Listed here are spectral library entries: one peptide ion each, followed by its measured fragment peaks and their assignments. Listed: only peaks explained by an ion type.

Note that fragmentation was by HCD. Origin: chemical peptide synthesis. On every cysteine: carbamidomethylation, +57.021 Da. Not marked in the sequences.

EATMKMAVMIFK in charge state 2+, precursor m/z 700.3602
<peaks>
[691.355, 100] <prec-18^2+>,
[294.181, 42] <y2>,
[839.451, 29] <y7>,
[600.321, 23] <y10^2+>,
[129.102, 19] <y1-18>,
[967.546, 19] <y8>,
[147.113, 17] <y1>,
[302.133, 17] <b3>,
[708.411, 14] <y6>,
[993.456, 14] <b9>,
[635.839, 12] <y11^2+>,
[1106.539, 12] <b10>,
[284.124, 12] <b3-18>,
[538.306, 10] <y4>,
[120.081, 9] <F immonium>,
[407.265, 9] <y3>,
[862.415, 9] <b8>,
[692.313, 8] <b6>,
[1098.586, 7] <y9>,
[201.087, 7] <b2>,
[484.277, 6] <y8^2+>,
[260.142, 6] <int. MK>,
[637.374, 6] <y5>,
[415.164, 6] <b4-18>,
[276.170, 5] <y2-18>,
[130.086, 5] <y1-17>,
[549.798, 5] <y9^2+>,
[173.092, 5] <a2>,
[975.448, 4] <b9-18>,
[1199.632, 4] <y10>,
[1088.528, 4] <b10-18>,
[763.346, 4] <b7>,
[1253.617, 4] <b11>,
[844.405, 3] <b8-18>,
[497.230, 3] <b9^2+>,
[591.315, 3] <y10-18^2+>,
[183.076, 3] <b2-18>,
[626.840, 2] <y11-18^2+>,
[430.248, 2] <int. KMAV>,
[745.333, 2] <b7-18>,
[553.774, 1] <b10^2+>,
[488.224, 1] <b9-18^2+>
</peaks>
Est. probability: 99%